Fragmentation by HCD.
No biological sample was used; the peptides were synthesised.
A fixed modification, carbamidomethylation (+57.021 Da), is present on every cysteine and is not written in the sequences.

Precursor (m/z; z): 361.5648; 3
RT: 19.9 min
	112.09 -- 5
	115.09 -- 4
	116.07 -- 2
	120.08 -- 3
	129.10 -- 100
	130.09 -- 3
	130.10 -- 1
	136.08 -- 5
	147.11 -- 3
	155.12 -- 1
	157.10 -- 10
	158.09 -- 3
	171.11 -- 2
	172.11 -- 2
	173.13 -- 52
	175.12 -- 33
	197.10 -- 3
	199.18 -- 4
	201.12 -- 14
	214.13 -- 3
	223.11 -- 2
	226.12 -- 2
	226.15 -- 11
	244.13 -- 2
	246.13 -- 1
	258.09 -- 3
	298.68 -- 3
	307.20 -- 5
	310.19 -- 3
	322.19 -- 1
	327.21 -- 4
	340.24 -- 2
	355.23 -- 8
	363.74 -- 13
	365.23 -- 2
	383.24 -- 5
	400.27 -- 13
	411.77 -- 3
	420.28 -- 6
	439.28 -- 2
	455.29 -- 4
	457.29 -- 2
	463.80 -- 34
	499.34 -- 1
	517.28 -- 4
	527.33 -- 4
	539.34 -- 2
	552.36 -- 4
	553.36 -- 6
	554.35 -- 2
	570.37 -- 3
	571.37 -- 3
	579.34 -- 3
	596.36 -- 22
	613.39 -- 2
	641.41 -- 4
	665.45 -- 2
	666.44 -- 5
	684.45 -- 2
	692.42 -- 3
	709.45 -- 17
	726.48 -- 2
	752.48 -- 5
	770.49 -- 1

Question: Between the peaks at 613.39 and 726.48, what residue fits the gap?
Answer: Gap 113.09: leucine or isoleucine (L/I), residue mass 113.08.

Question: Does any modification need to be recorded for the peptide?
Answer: No reportable modification.

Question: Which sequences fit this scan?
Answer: GVSLLGRPKR (99%)

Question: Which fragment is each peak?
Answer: a2 129.10 | internal SL-CO 173.13 | y8++ 463.80 | y1 175.12 | y5-NH3 596.36 | y6-NH3 709.45 | internal SL 201.12 | y6++ 363.74 | y3 400.27 | internal PK 226.15 | b2 157.10 | y6-NH3++ 355.23 | y7++ 420.28 | y5++ 307.20 | y3-NH3 383.24 | R-NH3 immonium 112.09 | y8-NH3++ 455.29 | internal LGR 327.21 | y1-NH3 158.09 | y5-NH3++ 298.68 | internal GR 214.13 | y7-NH3++ 411.77 | internal GRPK 439.28 | b3-H2O 226.12 | y5 613.39 | b3 244.13 | y6 726.48 | internal LG 171.11 | y4-NH3 539.34

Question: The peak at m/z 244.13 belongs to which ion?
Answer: m/z 244.13 represents b3, namely the first 3 residues (GVS), charge 1+.